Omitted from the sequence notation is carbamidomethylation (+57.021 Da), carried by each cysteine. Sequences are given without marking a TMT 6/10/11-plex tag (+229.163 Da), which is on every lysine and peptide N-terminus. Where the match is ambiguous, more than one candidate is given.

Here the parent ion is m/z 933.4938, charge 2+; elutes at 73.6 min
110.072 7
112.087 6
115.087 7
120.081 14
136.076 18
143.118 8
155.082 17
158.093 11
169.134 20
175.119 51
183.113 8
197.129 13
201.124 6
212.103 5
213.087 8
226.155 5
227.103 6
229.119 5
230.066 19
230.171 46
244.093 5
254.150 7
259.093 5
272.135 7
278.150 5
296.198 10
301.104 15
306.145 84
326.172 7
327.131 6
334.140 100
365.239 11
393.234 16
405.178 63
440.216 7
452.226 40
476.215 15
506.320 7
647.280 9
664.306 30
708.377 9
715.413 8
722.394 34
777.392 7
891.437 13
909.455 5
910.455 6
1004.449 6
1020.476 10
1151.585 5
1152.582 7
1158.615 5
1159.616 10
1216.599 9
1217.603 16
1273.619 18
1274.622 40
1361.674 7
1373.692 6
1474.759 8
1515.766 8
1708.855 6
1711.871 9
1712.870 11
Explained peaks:
- immonium R-NH3, 112.087
- immonium Y, 136.076
- y1-NH3, 158.093
- y1, 175.119
- intact tag, 230.171
- y2-H2O, 272.135
- a1, 365.239
- b1, 393.234
- b2, 506.320
- b4, 708.377
- y6, 715.413
- b6-H2O, 891.437
- b6, 909.455
- b8, 1151.585
- b8 isotope, 1152.582
- y10, 1158.615
Proposed peptide: YLSDNSLELAQLDR (confidence 99%)
Modifications: only the fixed ones
Calculated mass: 1864.9733 Da
Precursor error: -0.2 ppm
Intensity explained: 23%
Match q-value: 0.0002
Protein: Histone PARylation factor 1-like (CG1218, Q9VNI3)
Protein's organism: Drosophila melanogaster
Precursor neutral mass: 1864.973 Da
Stretches of unproven order: S3-D4, N5-S6, L7-E8, L9-D13

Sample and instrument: Sample species: Drosophila melanogaster. Digest: trypsin. Fragmentation: HCD.